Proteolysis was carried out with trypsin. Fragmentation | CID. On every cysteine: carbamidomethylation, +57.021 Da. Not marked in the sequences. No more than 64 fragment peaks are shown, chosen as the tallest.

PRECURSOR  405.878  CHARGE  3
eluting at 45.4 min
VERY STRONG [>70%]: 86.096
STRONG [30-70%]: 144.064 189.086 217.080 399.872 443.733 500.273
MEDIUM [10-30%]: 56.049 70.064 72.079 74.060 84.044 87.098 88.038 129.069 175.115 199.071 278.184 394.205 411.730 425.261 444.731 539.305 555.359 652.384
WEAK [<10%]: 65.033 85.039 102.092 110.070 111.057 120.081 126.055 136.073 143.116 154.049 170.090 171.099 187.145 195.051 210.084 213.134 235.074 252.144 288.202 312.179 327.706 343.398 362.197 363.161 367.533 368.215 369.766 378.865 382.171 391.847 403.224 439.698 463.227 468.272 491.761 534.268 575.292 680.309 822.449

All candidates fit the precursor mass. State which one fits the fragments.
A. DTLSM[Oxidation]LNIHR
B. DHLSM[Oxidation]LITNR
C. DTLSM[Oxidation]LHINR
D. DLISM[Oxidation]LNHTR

DTLSM[Oxidation]LNIHR, choice A. Matched b and y ions stand at 8 for A, 0 for B, 5 for C and 1 for D.

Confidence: 99%
Matched peaks: 86.096 [Imm-L/I]; 443.733 [y7^2+]; 189.086 [a2]; 399.872 [parent-18^3+]; 500.273 [y8^2+]; 217.080 [b2]; 652.384 [y5]; 539.305 [y4]; 199.071 [b2-18]; 88.038 [a1]; 411.730 [y7-64^2+]; 74.060 [Imm-T]; 425.261 [y3]; 235.074 [SM[Oxidation] internal]; 468.272 [y8-64^2+]; 312.179 [y2]; 491.761 [y8-17^2+]; 213.134 [y3^2+]; 110.070 [Imm-H]; 367.533 [y9^3+]